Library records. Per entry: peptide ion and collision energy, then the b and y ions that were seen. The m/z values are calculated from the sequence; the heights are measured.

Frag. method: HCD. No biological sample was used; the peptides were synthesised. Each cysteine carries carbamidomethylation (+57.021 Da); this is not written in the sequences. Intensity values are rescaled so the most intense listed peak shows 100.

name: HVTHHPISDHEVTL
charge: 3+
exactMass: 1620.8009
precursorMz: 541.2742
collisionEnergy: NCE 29
peak_mz: [132.102,233.150,237.135,306.654,332.218,338.182,411.722,455.238,457.235,475.241,505.761,512.752,574.291,581.281,598.320,612.300,645.802,693.344,695.337,742.878,745.860,800.378,1010.515,1024.496]
intensity: [14,71,26,45,4,5,3,3,8,35,21,13,6,42,2,33,100,10,38,6,7,7,21,6]
assignment: ["y1","y2","b2","b5++","y3","b3","b7++","b8++","y8++","b4","y9++","b9++","y10++","b10++","y5","b5","b11++","y12++","b12++","y13++","b13++","y7","y9","b9"]

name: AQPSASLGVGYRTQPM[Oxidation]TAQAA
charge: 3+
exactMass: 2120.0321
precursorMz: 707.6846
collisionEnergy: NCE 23
peak_mz: [161.092,200.103,289.151,705.324,708.865,811.431,830.909,833.914,881.433,916.952,961.475,980.981]
intensity: [30,100,16,22,12,9,5,5,59,64,86,22]
assignment: ["y2","b2","y3","y7","b14++","b9","b16++","y16++","b17++","b18++","y19++","b19++"]

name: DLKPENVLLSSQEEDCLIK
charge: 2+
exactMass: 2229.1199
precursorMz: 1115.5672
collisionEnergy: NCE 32
peak_mz: [147.113,229.118,260.197,357.213,373.281,454.266,533.312,583.309,648.339,777.381,796.420,849.415,906.424,909.504,937.464,1001.512,1022.588,1034.482,1058.054,1109.620,1121.514,1208.546,1321.630,1434.714,1533.783,1647.826,1697.823,1776.868,1873.921]
intensity: [12,7,17,8,5,5,30,9,19,11,18,5,10,17,29,29,20,14,14,10,32,100,74,57,14,11,9,6,75]
assignment: ["y1","b2","y2","b3","y3","b4","y4","b5","y5","y6","b7","b15++","y7","b8","y16++","y17++","b9","y8","y18++","b10","y9","y10","y11","y12","y13","y14","b15","y15","y16"]